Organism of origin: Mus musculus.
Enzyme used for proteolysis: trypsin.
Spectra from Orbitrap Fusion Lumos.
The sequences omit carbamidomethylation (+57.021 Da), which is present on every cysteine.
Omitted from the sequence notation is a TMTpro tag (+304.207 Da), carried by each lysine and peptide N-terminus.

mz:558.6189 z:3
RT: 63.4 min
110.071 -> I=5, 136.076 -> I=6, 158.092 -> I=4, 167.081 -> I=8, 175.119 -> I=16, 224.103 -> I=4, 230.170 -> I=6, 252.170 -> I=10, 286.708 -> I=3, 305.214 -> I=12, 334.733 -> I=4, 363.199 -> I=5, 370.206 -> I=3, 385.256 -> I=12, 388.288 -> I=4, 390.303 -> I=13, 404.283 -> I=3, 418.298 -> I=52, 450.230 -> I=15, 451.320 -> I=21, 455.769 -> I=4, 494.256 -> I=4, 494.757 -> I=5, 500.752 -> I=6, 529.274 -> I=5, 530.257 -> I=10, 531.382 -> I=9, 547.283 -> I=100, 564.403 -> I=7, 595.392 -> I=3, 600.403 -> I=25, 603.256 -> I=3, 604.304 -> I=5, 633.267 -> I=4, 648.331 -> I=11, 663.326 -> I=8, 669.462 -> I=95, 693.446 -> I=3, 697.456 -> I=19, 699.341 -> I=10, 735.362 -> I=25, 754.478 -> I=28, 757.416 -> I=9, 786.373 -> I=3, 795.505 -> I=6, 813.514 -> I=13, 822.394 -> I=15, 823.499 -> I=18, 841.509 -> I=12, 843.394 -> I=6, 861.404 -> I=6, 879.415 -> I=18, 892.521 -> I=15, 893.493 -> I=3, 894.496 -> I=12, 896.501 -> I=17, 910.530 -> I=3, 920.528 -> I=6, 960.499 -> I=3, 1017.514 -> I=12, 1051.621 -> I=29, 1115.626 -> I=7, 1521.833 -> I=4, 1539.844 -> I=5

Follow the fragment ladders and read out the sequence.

For precursor m/z 558.6189 and charge 3+: neutral mass 1672.835 Da.

y fragments, read from the C-terminus, starting with one water and one proton (19.018):
y1 175.119: +156.101 = R
y3 363.199: +188.080 = a gap consistent with G + M, or S + T
y4 450.230: +87.031 = S
y5 547.283: +97.053 = P
y6 648.331: +101.048 = T
y7 735.362: +87.031 = S
y8 822.394: +87.032 = S
y9 879.415: +57.021 = G
Last y ion to whole peptide (MH+): 794.43 = an unresolved gap

b ladder, starting at 1.007 for a proton, read from the N-terminus:
b1 418.298: +417.291 = L/I with the terminal +304.21
b2 531.382: +113.084 = L/I

From b 531.382, y 879.415 and the neutral mass: 264.05 = an unresolved gap

These steps get as far as LL[264.05 Da]GSSTPS[188.080 Da]R, leaving the gaps open. L is written for L/I.

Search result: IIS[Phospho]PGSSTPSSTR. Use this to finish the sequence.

264.05 = S[Phospho]P (calculated 264.051)
188.080 = ST (calculated 188.080)
Peptide mass: 1672.836 Da (calculated).

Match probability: 0.99
Matched peaks: 158.092 [y1-NH3]; 175.119 [y1]; 305.214 [tag ion]; 363.199 [y3]; 390.303 [a1]; 418.298 [b1]; 450.230 [y4]; 529.274 [y5-H2O]; 530.257 [y5-NH3]; 531.382 [b2]; 547.283 [y5]; 600.403 [b3-H3PO4]; 648.331 [y6]; 697.456 [b4-H3PO4]; 735.362 [y7]; 754.478 [b5-H3PO4]; 822.394 [y8]; 841.509 [b6-H3PO4]; 861.404 [y9-H2O]; 879.415 [y9]